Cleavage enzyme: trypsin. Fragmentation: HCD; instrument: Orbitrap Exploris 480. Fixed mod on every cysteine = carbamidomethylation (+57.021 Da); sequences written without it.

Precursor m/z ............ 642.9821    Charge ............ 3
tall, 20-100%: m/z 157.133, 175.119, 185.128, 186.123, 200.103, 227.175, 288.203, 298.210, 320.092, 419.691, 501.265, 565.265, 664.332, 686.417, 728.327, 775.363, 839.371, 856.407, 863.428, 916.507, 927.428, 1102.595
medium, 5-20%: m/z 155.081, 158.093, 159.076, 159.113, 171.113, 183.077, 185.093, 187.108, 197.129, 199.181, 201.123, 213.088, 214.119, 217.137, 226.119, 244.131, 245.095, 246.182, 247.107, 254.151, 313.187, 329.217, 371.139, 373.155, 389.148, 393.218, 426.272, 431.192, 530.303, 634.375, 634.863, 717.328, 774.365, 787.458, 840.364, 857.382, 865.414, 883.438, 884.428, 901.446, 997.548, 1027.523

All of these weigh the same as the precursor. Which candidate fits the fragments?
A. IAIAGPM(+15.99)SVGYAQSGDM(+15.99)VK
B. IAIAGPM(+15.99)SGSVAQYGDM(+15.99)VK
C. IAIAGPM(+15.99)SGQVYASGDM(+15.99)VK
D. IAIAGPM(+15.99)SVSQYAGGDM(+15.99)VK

IAIAGPM(+15.99)SGSVAQYGDM(+15.99)VK, choice B.

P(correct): 0.99
Peak identities:
246.182  y2
393.218  y3
565.265  y5
728.327  y6
927.428  y8
185.128  b2
298.210  b3
426.272  b5
901.446  b10
329.217  y3-CH4SO
501.265  y5-CH4SO
664.332  y6-CH4SO
839.371  y7-NH3
419.691  y7-H2O 2+
863.428  y8-CH4SO
883.438  b10-H2O
157.133  a2
226.119  int(AGP)
244.131  int(GSV)
313.187  int(AIAG)
320.092  int(GDM(+15.99))
373.155  int(AGPM(+15.99))
389.148  int(GPM(+15.99)S)